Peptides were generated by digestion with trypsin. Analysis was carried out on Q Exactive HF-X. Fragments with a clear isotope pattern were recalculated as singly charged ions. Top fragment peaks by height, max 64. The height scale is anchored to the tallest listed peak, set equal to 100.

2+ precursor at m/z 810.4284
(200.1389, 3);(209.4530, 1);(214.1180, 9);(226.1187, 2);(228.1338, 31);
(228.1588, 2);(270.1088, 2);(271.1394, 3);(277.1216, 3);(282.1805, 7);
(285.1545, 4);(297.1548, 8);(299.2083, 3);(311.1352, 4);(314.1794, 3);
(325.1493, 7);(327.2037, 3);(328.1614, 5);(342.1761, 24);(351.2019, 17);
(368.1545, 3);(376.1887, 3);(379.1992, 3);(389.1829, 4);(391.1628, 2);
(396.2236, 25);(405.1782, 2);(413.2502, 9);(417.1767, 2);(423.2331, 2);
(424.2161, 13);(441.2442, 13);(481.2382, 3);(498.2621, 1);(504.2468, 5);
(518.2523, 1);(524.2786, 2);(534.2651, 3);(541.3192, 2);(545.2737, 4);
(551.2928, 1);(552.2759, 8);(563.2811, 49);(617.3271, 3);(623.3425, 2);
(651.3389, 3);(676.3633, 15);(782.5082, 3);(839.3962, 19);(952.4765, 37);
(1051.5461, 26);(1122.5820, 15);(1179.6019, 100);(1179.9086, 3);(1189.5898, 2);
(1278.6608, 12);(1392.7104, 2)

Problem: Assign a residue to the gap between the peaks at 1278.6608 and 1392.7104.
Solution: The match is asparagine (N): gap 114.0496, residue mass 114.0429.

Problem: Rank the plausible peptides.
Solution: GGLNVGAVLM[+31.9898]LPDGFK
Estimated confidence: 0.90

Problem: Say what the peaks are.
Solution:
  351.2019 y(3)
  563.2811 y(5)
  676.3633 y(6)
  839.3962 y(7)
  952.4765 y(8)
  1051.5461 y(9)
  1122.5820 y(10)
  1179.6019 y(11)
  1278.6608 y(12)
  1392.7104 y(13)
  228.1338 b(3)
  342.1761 b(4)
  441.2442 b(5)
  498.2621 b(6)
  545.2737 y(5)-H2O
  325.1493 b(4)-NH3
  423.2331 b(5)-H2O
  424.2161 b(5)-NH3
  481.2382 b(6)-NH3
  551.2928 b(7)-H2O
  552.2759 b(7)-NH3
  651.3389 b(8)-NH3
  200.1389 a(3)
  314.1794 a(4)
  413.2502 a(5)
  214.1180 int NV
  270.1088 int PDG
  271.1394 int NVG
  277.1216 int LM[+31.9898]
  285.1545 int GLN
  327.2037 int LNV
  376.1887 int VLM[+31.9898]
  417.1767 int PDGF

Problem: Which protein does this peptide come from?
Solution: Cytochrome f (petA, P26293, Picosynechococcus sp.), residues 108 to 123.

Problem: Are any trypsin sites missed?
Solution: Zero.